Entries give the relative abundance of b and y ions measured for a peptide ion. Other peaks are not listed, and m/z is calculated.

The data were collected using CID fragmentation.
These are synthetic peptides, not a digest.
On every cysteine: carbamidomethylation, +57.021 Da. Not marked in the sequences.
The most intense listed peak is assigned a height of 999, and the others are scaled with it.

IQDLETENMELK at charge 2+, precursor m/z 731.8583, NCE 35
<pre>
(242.15, 130) <b2>
(260.20, 43) <y2>
(357.18, 310) <b3>
(382.19, 23) <y6²⁺>
(389.24, 222) <y3>
(470.26, 212) <b4>
(497.23, 126) <y8²⁺>
(520.28, 134) <y4>
(599.30, 226) <b5>
(611.29, 102) <y10²⁺>
(634.32, 174) <y5>
(675.32, 487) <y11²⁺>
(700.35, 164) <b6>
(763.37, 207) <y6>
(829.39, 80) <b7>
(864.41, 649) <y7>
(943.44, 105) <b8>
(993.46, 523) <y8>
(1074.48, 80) <b9>
(1106.54, 268) <y9>
(1203.52, 214) <b10>
(1221.57, 999) <y10>
(1316.60, 115) <b11>
(1349.63, 7) <y11>
</pre>

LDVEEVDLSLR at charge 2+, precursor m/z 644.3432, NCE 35
<pre>
(229.12, 181) <b2>
(288.20, 160) <y2>
(328.19, 143) <b3>
(375.24, 580) <y3>
(416.23, 2) <y7²⁺>
(457.23, 266) <b4>
(480.75, 12) <y8²⁺>
(488.32, 291) <y4>
(530.29, 519) <y9²⁺>
(586.27, 338) <b5>
(603.35, 999) <y5>
(685.34, 381) <b6>
(702.41, 809) <y6>
(800.37, 205) <b7>
(831.46, 897) <y7>
(913.45, 310) <b8>
(960.50, 709) <y8>
(1000.48, 114) <b9>
(1059.57, 322) <y9>
(1113.57, 19) <b10>
(1174.59, 62) <y10>
</pre>

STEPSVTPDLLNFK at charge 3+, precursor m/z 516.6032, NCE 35
<pre>
(147.11, 1) <y1>
(189.09, 31) <b2>
(261.16, 6) <y4²⁺>
(294.18, 13) <y2>
(317.70, 11) <y5²⁺>
(318.13, 20) <b3>
(375.21, 7) <y6²⁺>
(408.22, 36) <y3>
(415.18, 32) <b4>
(423.74, 999) <y7²⁺>
(474.26, 717) <y8²⁺>
(502.21, 68) <b5>
(521.31, 25) <y4>
(567.31, 23) <y10²⁺>
(601.28, 296) <b6>
(615.84, 56) <y11²⁺>
(634.39, 21) <y5>
(680.36, 66) <y12²⁺>
(702.33, 245) <b7>
(730.89, 6) <y13²⁺>
(749.42, 20) <y6>
(799.38, 2) <b8>
(846.47, 210) <y7>
(914.41, 8) <b9>
(947.52, 7) <y8>
(1027.49, 2) <b10>
(1254.62, 1) <b12>
</pre>

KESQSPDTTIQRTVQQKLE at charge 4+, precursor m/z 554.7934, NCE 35
<pre>
(173.09, 2) <b3²⁺>
(195.12, 4) <y3²⁺>
(237.12, 6) <b4²⁺>
(258.14, 30) <b2>
(259.15, 8) <y4²⁺>
(261.14, 16) <y2>
(280.64, 27) <b5²⁺>
(323.18, 23) <y5²⁺>
(329.16, 19) <b6²⁺>
(334.53, 2) <y8³⁺>
(345.18, 32) <b3>
(386.68, 34) <b7²⁺>
(389.24, 12) <y3>
(414.91, 205) <y10³⁺>
(423.24, 15) <y7²⁺>
(437.20, 121) <b8²⁺>
(448.59, 110) <y11³⁺>
(457.90, 13) <b12³⁺>
(473.24, 90) <b4>
(487.72, 119) <b9²⁺>
(491.58, 21) <b13³⁺>
(517.30, 110) <y4>
(520.62, 24) <y13³⁺>
(524.61, 53) <b14³⁺>
(544.27, 44) <b10²⁺>
(560.27, 131) <b5>
(565.32, 999) <y9²⁺>
(567.29, 40) <b15³⁺>
(608.30, 63) <b11²⁺>
(621.86, 405) <y10²⁺>
(624.67, 25) <y16³⁺>
(645.36, 230) <y5>
(652.68, 54) <b17³⁺>
(653.68, 41) <y17³⁺>
(657.32, 130) <b6>
(672.39, 168) <y11²⁺>
(686.35, 24) <b12²⁺>
(696.69, 26) <y18³⁺>
(722.91, 216) <y12²⁺>
(736.87, 76) <b13²⁺>
(744.43, 24) <y6>
(772.35, 107) <b7>
(780.42, 80) <y13²⁺>
(786.40, 32) <b14²⁺>
(828.95, 124) <y14²⁺>
(845.47, 8) <y7>
(850.43, 4) <b15²⁺>
(872.47, 8) <y15²⁺>
(873.39, 42) <b8>
(914.46, 3) <b16²⁺>
(936.49, 8) <y16²⁺>
(974.44, 44) <b9>
(978.51, 3) <b17²⁺>
(1001.57, 3) <y8>
(1044.53, 1) <y18²⁺>
(1087.53, 5) <b10>
(1129.63, 1) <y9>
</pre>

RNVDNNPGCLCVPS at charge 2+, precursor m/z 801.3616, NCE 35
<pre>
(271.15, 3) <b2>
(302.17, 20) <y3>
(370.22, 10) <b3>
(434.21, 2) <b8²⁺>
(462.20, 14) <y4>
(485.25, 26) <b4>
(514.22, 11) <b9²⁺>
(570.76, 19) <b10²⁺>
(575.29, 27) <y5>
(599.29, 41) <b5>
(650.78, 113) <b11²⁺>
(700.31, 999) <b12²⁺>
(713.33, 234) <b6>
(735.32, 26) <y6>
(748.84, 82) <b13²⁺>
(792.34, 105) <y7>
(810.39, 2) <b7>
(867.41, 20) <b8>
(889.39, 200) <y8>
(1003.43, 26) <y9>
(1027.44, 64) <b9>
(1117.48, 11) <y10>
(1140.52, 75) <b10>
(1232.50, 11) <y11>
(1300.55, 71) <b11>
(1331.57, 1) <y12>
(1399.62, 524) <b12>
</pre>

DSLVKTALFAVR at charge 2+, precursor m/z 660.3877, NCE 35
<pre>
(203.07, 9) <b2>
(274.19, 14) <y2>
(316.15, 161) <b3>
(345.22, 39) <y3>
(358.20, 1) <b7²⁺>
(389.23, 1) <y7²⁺>
(415.22, 119) <b4>
(453.28, 110) <y8²⁺>
(488.28, 2) <b9²⁺>
(492.29, 134) <y4>
(502.82, 110) <y9²⁺>
(523.80, 2) <b10²⁺>
(543.31, 11) <b5>
(559.36, 95) <y10²⁺>
(573.33, 2) <b11²⁺>
(602.87, 496) <y11²⁺>
(605.38, 153) <y5>
(644.36, 71) <b6>
(676.41, 315) <y6>
(715.40, 26) <b7>
(777.46, 999) <y7>
(828.48, 30) <b8>
(905.56, 755) <y8>
(975.55, 18) <b9>
(1004.63, 148) <y9>
(1046.59, 17) <b10>
(1117.71, 8) <y10>
(1145.66, 24) <b11>
</pre>

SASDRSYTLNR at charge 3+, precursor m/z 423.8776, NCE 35
<pre>
(159.08, 81) <b2>
(175.12, 2) <y1>
(201.63, 3) <y3²⁺>
(246.11, 5) <b3>
(252.15, 19) <y4²⁺>
(259.12, 1) <b5²⁺>
(289.16, 22) <y2>
(302.64, 2) <b6²⁺>
(333.68, 5) <y5²⁺>
(361.14, 17) <b4>
(377.20, 2) <y6²⁺>
(384.17, 32) <b7²⁺>
(402.25, 47) <y3>
(434.69, 11) <b8²⁺>
(455.25, 10) <y7²⁺>
(491.24, 5) <b9²⁺>
(503.29, 72) <y4>
(512.76, 36) <y8²⁺>
(517.24, 3) <b5>
(556.28, 999) <y9²⁺>
(591.80, 28) <y10²⁺>
(604.27, 11) <b6>
(666.36, 4) <y5>
(753.39, 1) <y6>
(767.33, 8) <b7>
(868.38, 2) <b8>
(981.46, 1) <b9>
</pre>

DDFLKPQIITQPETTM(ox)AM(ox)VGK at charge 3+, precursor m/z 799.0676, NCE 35
<pre>
(231.06, 4) <b2>
(261.14, 11) <y5²⁺>
(303.20, 31) <y3>
(310.16, 16) <b5²⁺>
(378.13, 61) <b3>
(385.18, 5) <y7²⁺>
(422.71, 9) <b7²⁺>
(450.24, 46) <y4>
(479.26, 35) <b8²⁺>
(491.21, 82) <b4>
(500.23, 11) <y9²⁺>
(521.28, 69) <y5>
(535.80, 85) <b9²⁺>
(548.75, 406) <y10²⁺>
(586.32, 110) <b10²⁺>
(612.78, 70) <y11²⁺>
(619.31, 56) <b5>
(650.35, 88) <b11²⁺>
(663.31, 167) <y12²⁺>
(668.31, 153) <y6>
(698.88, 54) <b12²⁺>
(719.85, 163) <y13²⁺>
(763.40, 82) <b13²⁺>
(769.36, 72) <y7>
(776.39, 89) <y14²⁺>
(840.42, 34) <y15²⁺>
(844.42, 59) <b7>
(864.45, 25) <b15²⁺>
(870.41, 83) <y8>
(888.95, 107) <y16²⁺>
(937.96, 73) <b16²⁺>
(952.99, 49) <y17²⁺>
(957.50, 221) <b8>
(973.48, 68) <b17²⁺>
(999.45, 41) <y9>
(1047.00, 101) <b18²⁺>
(1070.59, 250) <b9>
(1083.07, 24) <y19²⁺>
(1096.50, 999) <y10>
(1096.53, 999) <b19²⁺>
(1125.05, 29) <b20²⁺>
(1140.58, 34) <y20²⁺>
(1171.64, 67) <b10>
(1224.56, 71) <y11>
(1299.69, 184) <b11>
(1325.61, 35) <y12>
(1438.69, 6) <y13>
(1727.89, 2) <b15>
</pre>

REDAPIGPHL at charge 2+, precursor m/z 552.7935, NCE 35
<pre>
(269.16, 113) <y2>
(285.14, 17) <b5²⁺>
(286.15, 19) <b2>
(317.19, 1) <y6²⁺>
(341.68, 12) <b6²⁺>
(366.21, 90) <y3>
(370.19, 34) <b7²⁺>
(401.18, 384) <b3>
(410.22, 2) <y8²⁺>
(418.72, 21) <b8²⁺>
(423.24, 164) <y4>
(472.22, 142) <b4>
(474.74, 18) <y9²⁺>
(487.25, 999) <b9²⁺>
(536.32, 31) <y5>
(569.27, 31) <b5>
(633.37, 70) <y6>
(682.35, 321) <b6>
(704.41, 262) <y7>
(739.37, 350) <b7>
(819.44, 19) <y8>
(836.43, 66) <b8>
(948.48, 11) <y9>
(973.48, 33) <b9>
</pre>

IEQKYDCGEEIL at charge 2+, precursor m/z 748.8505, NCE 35
<pre>
(243.13, 36) <b2>
(245.19, 34) <y2>
(371.19, 51) <b3>
(374.23, 19) <y3>
(389.19, 1) <b6²⁺>
(469.21, 2) <b7²⁺>
(499.29, 50) <b4>
(503.27, 5) <y4>
(560.29, 17) <y5>
(562.24, 86) <b9²⁺>
(563.76, 2) <y9²⁺>
(626.76, 999) <b10²⁺>
(662.35, 68) <b5>
(683.30, 835) <b11²⁺>
(692.31, 24) <y11²⁺>
(720.32, 71) <y6>
(777.38, 126) <b6>
(835.35, 34) <y7>
(937.41, 108) <b7>
(994.43, 23) <b8>
(998.41, 42) <y8>
(1123.47, 131) <b9>
(1126.51, 37) <y9>
(1252.52, 283) <b10>
(1254.57, 53) <y10>
(1365.60, 13) <b11>
(1383.61, 3) <y11>
</pre>

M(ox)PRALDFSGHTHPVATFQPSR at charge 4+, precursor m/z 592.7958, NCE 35
<pre>
(175.12, 44) <y1>
(180.11, 10) <y3²⁺>
(201.10, 28) <b3²⁺>
(244.13, 46) <y4²⁺>
(245.10, 21) <b2>
(262.15, 25) <y2>
(293.16, 6) <b5²⁺>
(317.67, 52) <y5²⁺>
(350.68, 56) <b6²⁺>
(359.20, 582) <y3>
(368.19, 50) <y6²⁺>
(380.54, 19) <y10³⁺>
(401.20, 37) <b3>
(410.53, 47) <b11³⁺>
(414.22, 72) <y11³⁺>
(424.21, 37) <b7²⁺>
(456.22, 54) <b12³⁺>
(467.73, 74) <b8²⁺>
(472.23, 39) <b4>
(478.91, 108) <y13³⁺>
(487.26, 349) <y4>
(488.57, 175) <b13³⁺>
(496.24, 47) <b9²⁺>
(501.77, 650) <y9²⁺>
(507.92, 80) <y14³⁺>
(521.59, 714) <b14³⁺>
(545.27, 624) <b15³⁺>
(570.30, 229) <y10²⁺>
(578.95, 223) <b16³⁺>
(585.32, 83) <b5>
(615.29, 89) <b11²⁺>
(620.83, 39) <y11²⁺>
(627.97, 61) <b17³⁺>
(632.98, 38) <y17³⁺>
(634.33, 379) <y5>
(656.66, 58) <y18³⁺>
(670.66, 583) <b18³⁺>
(683.82, 999) <b12²⁺>
(689.35, 119) <y12²⁺>
(700.34, 519) <b6>
(703.01, 38) <b19³⁺>
(708.70, 101) <y19³⁺>
(717.87, 159) <y13²⁺>
(732.35, 99) <b13²⁺>
(735.38, 412) <y6>
(741.05, 45) <y20³⁺>
(761.38, 159) <y14²⁺>
(781.88, 264) <b14²⁺>
(806.42, 792) <y7>
(817.40, 137) <b15²⁺>
(834.92, 147) <y15²⁺>
(847.41, 54) <b7>
(867.92, 157) <b16²⁺>
(892.43, 39) <y16²⁺>
(905.48, 20) <y8>
(934.45, 35) <b8>
(941.46, 116) <b17²⁺>
(984.49, 34) <y18²⁺>
(991.47, 40) <b9>
(1002.54, 24) <y9>
(1054.01, 2) <b19²⁺>
(1062.54, 7) <y19²⁺>
(1097.53, 3) <b20²⁺>
(1111.07, 2) <y20²⁺>
(1128.53, 13) <b10>
(1139.60, 6) <y10>
(1229.57, 20) <b11>
(1240.64, 3) <y11>
</pre>

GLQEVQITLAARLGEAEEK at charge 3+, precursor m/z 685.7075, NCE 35
<pre>
(203.10, 1) <y3²⁺>
(238.62, 3) <y4²⁺>
(276.16, 11) <y2>
(299.17, 41) <b3>
(303.14, 5) <y5²⁺>
(388.20, 4) <y7²⁺>
(405.20, 8) <y3>
(428.21, 46) <b4>
(466.25, 21) <y8²⁺>
(476.24, 16) <y4>
(501.76, 59) <y9²⁺>
(527.28, 99) <b5>
(537.28, 75) <y10²⁺>
(593.82, 105) <y11²⁺>
(640.87, 60) <b12²⁺>
(644.35, 148) <y12²⁺>
(655.34, 57) <b6>
(662.30, 67) <y6>
(697.41, 22) <b13²⁺>
(700.89, 163) <y13²⁺>
(725.92, 10) <b14²⁺>
(764.92, 623) <y14²⁺>
(768.43, 40) <b7>
(775.38, 41) <y7>
(790.44, 8) <b15²⁺>
(814.45, 432) <y15²⁺>
(869.47, 59) <b8>
(878.98, 999) <y16²⁺>
(890.48, 34) <b17²⁺>
(931.48, 9) <y8>
(943.00, 722) <y17²⁺>
(955.00, 25) <b18²⁺>
(982.56, 11) <b9>
(999.55, 10) <y18²⁺>
(1002.52, 6) <y9>
(1053.59, 11) <b10>
(1073.56, 2) <y10>
(1124.63, 10) <b11>
(1186.64, 2) <y11>
(1393.82, 1) <b13>
(1650.92, 1) <b16>
</pre>